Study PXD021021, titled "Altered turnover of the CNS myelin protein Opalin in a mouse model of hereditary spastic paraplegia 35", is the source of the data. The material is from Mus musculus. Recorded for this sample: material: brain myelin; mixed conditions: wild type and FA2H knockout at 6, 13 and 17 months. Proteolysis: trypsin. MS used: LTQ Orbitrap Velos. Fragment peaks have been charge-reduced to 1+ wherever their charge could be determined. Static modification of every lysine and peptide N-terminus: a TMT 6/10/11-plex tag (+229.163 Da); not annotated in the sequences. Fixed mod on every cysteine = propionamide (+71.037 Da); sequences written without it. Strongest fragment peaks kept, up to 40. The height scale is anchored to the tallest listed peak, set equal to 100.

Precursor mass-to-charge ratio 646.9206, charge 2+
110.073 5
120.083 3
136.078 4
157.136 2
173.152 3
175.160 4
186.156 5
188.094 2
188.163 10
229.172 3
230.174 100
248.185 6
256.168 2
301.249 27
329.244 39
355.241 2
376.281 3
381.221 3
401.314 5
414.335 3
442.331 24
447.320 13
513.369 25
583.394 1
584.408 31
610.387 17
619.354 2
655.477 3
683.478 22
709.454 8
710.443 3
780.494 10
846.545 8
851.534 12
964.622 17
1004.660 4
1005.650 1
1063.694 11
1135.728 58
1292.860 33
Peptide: VLAAVYKA (confidence 99%)
Modifications: only the fixed ones
Molecular formula: C56[13C]8H107N11[15N]2O14
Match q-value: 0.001
Peptide ends: one end was not made by the enzyme
Fragment matches: {"y2": 447.320, "y3": 610.387, "y4": 709.454, "y5": 780.494, "y6": 851.534, "y7": 964.622, "b1": 329.244, "b2": 442.331, "b3": 513.369, "b4": 584.408, "b5": 683.478, "b6": 846.545, "a1": 301.249, "a2": 414.335, "a5": 655.477, "precursor": 1292.860, "internal-LAA": 256.168, "internal-LAAV": 355.241, "imm(Y)": 136.078, "cleaved tag": 230.174}